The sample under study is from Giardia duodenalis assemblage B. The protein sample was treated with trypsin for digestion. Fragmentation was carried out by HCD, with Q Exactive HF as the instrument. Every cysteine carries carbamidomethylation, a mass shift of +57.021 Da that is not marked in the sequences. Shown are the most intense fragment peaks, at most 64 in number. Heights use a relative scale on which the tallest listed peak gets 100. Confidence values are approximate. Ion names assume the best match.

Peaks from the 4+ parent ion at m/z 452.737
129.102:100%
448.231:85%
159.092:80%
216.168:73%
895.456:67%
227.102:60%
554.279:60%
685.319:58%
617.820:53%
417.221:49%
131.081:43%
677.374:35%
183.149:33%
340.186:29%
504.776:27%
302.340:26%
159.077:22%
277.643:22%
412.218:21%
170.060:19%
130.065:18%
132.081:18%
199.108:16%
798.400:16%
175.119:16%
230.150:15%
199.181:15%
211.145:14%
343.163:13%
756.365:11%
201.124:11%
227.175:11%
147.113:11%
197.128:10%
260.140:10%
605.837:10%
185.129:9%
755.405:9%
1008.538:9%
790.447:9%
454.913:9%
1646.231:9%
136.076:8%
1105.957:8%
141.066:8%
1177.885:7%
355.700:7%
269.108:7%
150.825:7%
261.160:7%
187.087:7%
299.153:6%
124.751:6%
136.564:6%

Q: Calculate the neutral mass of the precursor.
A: 1806.919 Da, found by subtracting 1.00728 from the m/z and multiplying the difference by 4.

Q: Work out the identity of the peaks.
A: 131.081 a2; 141.066 b2-H2O; 159.077 b2; 159.092 immonium W; 175.119 y1; 183.149 int LP-CO; 199.108 int PE-CO; 211.145 int LP; 227.102 int PE; 230.150 int TK; 269.108 int MH; 277.643 y5(2+); 299.153 y8(3+); 340.186 int PEL; 343.163 y6(2+); 412.218 y11(3+); 417.221 y4; 448.231 y8(2+); 454.913 y12(3+); 504.776 y9(2+); 554.279 y5; 617.820 y11(2+); 685.319 y6; 798.400 y7; 895.456 y8; 1008.538 y9

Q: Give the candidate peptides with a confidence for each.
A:
1. GTWTKPELPIMHGNAR | near certain

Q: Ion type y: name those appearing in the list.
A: y1, y4, y5, y6, y7, y8, y9, y11 and y12.